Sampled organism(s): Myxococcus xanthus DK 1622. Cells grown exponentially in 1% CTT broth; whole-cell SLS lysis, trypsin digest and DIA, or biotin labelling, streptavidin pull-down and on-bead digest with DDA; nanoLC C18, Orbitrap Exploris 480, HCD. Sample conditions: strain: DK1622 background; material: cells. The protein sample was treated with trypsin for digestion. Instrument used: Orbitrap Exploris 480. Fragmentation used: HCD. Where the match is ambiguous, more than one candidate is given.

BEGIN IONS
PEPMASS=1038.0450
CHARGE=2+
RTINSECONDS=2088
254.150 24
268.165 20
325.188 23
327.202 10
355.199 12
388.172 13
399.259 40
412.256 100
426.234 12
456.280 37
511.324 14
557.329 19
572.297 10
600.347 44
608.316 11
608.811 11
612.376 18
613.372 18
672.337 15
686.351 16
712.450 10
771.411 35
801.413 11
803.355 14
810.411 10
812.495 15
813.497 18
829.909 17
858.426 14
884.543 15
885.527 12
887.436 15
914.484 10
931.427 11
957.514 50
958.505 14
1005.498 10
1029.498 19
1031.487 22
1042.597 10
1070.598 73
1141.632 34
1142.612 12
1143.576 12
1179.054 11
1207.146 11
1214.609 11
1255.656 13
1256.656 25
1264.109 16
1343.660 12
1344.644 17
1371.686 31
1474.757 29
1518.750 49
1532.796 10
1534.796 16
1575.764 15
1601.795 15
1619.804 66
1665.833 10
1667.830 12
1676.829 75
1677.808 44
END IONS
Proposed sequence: RAAQGTSVSVIADDFTGPVAL
Confidence: high, 99%
Mods: none
Chemical formula: C90H147N25O31
Monoisotopic mass: 2074.0695 Da
Intensity explained: 53%
Species: Myxococcus xanthus
Neutral mass: 2074.075 Da
Specificity: one end was not made by the enzyme
Stretches of unproven order: R1-S7, V19-L21
Peak labels: int GPV = 254.15, int PVA = 268.17, int GPVA = 325.19, int TGPV = 355.20, y4 = 399.26, y5 = 456.28, y6 = 557.33, b7 = 672.34, b14^2 = 686.35, b8 = 771.41, y8-18 = 801.41, b16^2 = 810.41, b17-18^2 = 829.91, b9 = 858.43, b18^2 = 887.44, b10 = 957.51, y10 = 1005.50, a11 = 1042.60, b11 = 1070.60, b12 = 1141.63, b13 = 1256.66, b14 = 1371.69, b15 = 1518.75, b16-18 = 1601.80, b16 = 1619.80, b17 = 1676.83